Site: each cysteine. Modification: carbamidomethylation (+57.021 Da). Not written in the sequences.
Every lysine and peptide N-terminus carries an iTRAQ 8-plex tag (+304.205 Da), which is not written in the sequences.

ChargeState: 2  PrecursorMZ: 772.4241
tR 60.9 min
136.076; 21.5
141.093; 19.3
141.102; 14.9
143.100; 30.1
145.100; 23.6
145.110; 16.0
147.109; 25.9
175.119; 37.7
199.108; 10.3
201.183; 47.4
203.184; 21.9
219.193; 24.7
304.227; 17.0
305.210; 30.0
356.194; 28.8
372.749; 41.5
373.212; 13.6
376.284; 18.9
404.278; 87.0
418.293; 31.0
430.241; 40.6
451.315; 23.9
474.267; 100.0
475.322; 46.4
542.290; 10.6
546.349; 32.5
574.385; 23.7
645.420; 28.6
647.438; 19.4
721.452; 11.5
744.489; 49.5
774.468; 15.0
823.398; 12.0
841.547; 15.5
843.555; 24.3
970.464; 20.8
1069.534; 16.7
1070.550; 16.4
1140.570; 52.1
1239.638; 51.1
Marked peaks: y1 +R (175.12); y4 +TPT (474.27); y7 +FSN(deam) (823.40); y8 +F (970.46); y9 +V (1069.53); y10 +A (1140.57); b1 +V (404.28); b2 +A (475.32); b3 +V (574.39); b4 +F (721.45); y3-NH3 (356.19); a1 (376.28)
Possible peptides:
#1 VAVFFSN(deam)TPTR | 98%
Mods: deamidation on N7
Elemental formula: C64[13C]7H110N17[15N]O20
Theoretical neutral mass: 1542.8349 Da
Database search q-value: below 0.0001
From protein: Collagen alpha-3(VI) chain (COL6A3, P12111)
Protein's organism: Homo sapiens
Residues the ladder does not order: F5-N7, T8-T10

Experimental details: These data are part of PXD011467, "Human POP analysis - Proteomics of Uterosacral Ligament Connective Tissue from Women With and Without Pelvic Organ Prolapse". Taxon: Homo sapiens. The protein sample was treated with trypsin for digestion. The peptides were measured on Q Exactive.